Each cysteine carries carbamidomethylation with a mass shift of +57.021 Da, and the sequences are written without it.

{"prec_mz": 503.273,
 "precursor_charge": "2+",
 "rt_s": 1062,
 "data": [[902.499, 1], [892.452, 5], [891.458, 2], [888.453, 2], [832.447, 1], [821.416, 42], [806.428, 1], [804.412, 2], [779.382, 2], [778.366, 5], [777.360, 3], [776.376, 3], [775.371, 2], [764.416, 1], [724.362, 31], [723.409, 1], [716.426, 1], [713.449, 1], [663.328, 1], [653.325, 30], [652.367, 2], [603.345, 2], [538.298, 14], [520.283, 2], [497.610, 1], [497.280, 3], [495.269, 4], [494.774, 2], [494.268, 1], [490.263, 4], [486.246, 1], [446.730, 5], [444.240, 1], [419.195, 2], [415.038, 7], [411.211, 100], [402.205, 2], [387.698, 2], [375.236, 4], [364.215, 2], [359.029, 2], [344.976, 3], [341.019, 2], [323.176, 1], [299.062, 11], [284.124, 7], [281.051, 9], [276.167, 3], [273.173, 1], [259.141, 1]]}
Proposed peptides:
  IAPADYVTR (high, 99%)
Share of listed intensity explained: 74%
Bonds covered: 7 of 8
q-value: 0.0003
Source protein: Biopolymer transport protein, ExbD/TolR family (MXAN_1446, Q1DCC0)
Residues: 87-95
Precursor neutral mass: 1004.531 Da
Residues whose order the peaks leave open: T8-R9
What each peak is: 259.141 y2-17 | 276.167 y2 | 284.124 internal-PAD | 375.236 y3 | 402.205 y7-18(2+) | 411.211 y7(2+) | 446.730 y8(2+) | 494.268 p-18(2+) | 494.774 p-18(2+) isotope | 520.283 y4-18 | 538.298 y4 | 653.325 y5 | 724.362 y6 | 821.416 y7 | 892.452 y8
Further peaks fit a co-eluting peptide: QQLVHGELLSAQGK, 3+, precursor 503.28. Ions: 490.263 y5 | 603.345 y6 | 716.426 y7 | 902.499 y9

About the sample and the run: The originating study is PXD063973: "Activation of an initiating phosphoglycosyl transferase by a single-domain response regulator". The sample under study is from Myxococcus xanthus DK 1622. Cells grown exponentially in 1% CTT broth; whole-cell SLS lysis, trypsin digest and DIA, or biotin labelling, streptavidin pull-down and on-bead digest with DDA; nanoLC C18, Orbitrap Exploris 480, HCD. Conditions of this sample: strain: DK1622 background; material: cells. Protease used: trypsin. Instrument: Orbitrap Exploris 480, HCD.